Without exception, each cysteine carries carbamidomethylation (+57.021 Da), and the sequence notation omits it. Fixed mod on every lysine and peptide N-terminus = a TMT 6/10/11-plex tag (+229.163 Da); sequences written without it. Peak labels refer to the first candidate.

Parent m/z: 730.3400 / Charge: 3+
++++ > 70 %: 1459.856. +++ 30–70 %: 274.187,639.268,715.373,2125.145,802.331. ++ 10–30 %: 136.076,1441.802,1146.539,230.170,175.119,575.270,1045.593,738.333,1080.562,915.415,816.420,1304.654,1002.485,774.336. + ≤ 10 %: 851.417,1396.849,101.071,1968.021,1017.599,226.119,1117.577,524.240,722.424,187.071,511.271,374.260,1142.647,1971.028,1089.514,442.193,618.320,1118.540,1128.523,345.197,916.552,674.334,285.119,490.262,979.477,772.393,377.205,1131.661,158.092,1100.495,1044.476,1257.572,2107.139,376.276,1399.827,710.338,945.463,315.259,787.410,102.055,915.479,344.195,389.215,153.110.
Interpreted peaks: 175.119 y1+ +R | 274.187 y2+ +V | 389.215 y3+ +D | 490.262 y4+ +T | 618.320 y5+ +Q | 715.373 y6+ +P | 816.420 y7+ +T | 945.463 y8+ +E | 1002.485 y9+ +G | 1089.514 y10+ +S | 1146.539 y11+ +G | 377.205 b1+ +M[Oxidation] | 524.240 b2+ +M[Oxidation] | 639.268 b3+ +D | 802.331 b4+ +Y | 915.415 b5+ +L | 1100.495 b7+ +QG | 158.092 y1-NH3+ | 1128.523 y11-H2O+ | 1257.572 y12-NH3+ | 575.270 b3-CH4SO+ | 738.333 b4-CH4SO+ | 851.417 b5-CH4SO+ | 979.477 b6-CH4SO+ | 774.336 a4+ | 187.071 int GE | 226.119 int PQ | 442.193 int PQTD | 101.071 Imm-Q | 102.055 Imm-E | 136.076 Imm-Y | 230.170 tag ion
Suggested sequence: M[Oxidation]M[Oxidation]DYLQGSGETPQTDVR
How sure: 99%
Organism: Homo sapiens; Order taken from the database: none

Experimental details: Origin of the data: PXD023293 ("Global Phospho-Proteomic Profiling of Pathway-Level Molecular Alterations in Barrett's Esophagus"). Species of origin: Homo sapiens. Sample conditions: material: esophageal biopsy; multiplexed: Barrett's esophagus, paired adjacent normal and non-Barrett's control biopsies. Protein digestion was performed with trypsin. These spectra were measured on Q Exactive HF-X. These are deconvoluted peaks, so an ion of higher charge, the precursor included, can appear at its 1+ m/z.